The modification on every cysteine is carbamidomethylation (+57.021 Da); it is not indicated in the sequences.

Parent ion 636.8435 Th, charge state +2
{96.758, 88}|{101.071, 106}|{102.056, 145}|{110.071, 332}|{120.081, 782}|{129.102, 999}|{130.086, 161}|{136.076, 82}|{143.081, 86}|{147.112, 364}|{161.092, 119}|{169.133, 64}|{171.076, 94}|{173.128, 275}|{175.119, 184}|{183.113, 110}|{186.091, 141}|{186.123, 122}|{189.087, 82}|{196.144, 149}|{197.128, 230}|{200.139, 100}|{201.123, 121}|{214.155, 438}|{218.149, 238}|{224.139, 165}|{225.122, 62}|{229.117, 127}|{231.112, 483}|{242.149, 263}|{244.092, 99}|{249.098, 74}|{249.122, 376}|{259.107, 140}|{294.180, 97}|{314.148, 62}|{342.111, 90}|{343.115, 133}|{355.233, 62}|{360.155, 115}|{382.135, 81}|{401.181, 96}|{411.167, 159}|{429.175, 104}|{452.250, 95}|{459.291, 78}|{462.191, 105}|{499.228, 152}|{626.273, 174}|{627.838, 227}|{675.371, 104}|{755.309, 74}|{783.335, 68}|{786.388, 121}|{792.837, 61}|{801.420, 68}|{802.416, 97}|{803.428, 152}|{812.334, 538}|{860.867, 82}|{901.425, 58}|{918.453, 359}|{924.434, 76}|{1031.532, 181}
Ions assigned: 147.112 = y1 +K | 218.149 = y2 +A | 459.291 = y4 +QI | 675.371 = y6 +TD | 803.428 = y7 +Q | 918.453 = y8 +D | 1031.532 = y9 +I | 242.149 = b2 +QL | 355.233 = b3 +I | 129.102 = y1-H2O | 130.086 = y1-NH3 | 200.139 = y2-H2O | 201.123 = y2-NH3 | 901.425 = y8-NH3 | 224.139 = b2-H2O | 225.122 = b2-NH3 | 452.250 = b4-H2O | 924.434 = b8-H2O | 101.071 = a1 | 214.155 = a2 | 627.838 = p-H2O²⁺
Best match: QLIDQTDQIAK
Match confidence: almost certain, 99%
Modifications: none
Calculated monoisotopic mass: 1271.6721 Da
Precursor mass error: +0.2 ppm
Explained intensity: 39%
Cleavages seen: 7 of 10
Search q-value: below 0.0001
Residues the ladder does not order: Q1-L2, T6-D7, Q8-I9

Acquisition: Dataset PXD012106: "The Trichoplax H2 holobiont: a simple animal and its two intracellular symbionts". The biological material was derived from Trichoplax sp. H2. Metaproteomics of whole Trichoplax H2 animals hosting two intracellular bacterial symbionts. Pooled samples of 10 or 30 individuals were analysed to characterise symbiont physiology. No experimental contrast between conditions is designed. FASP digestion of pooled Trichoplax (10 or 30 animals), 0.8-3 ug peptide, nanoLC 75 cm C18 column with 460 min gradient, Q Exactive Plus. Sample details: material: whole animals. The peptides come from proteins digested with trypsin. Fragmentation = HCD.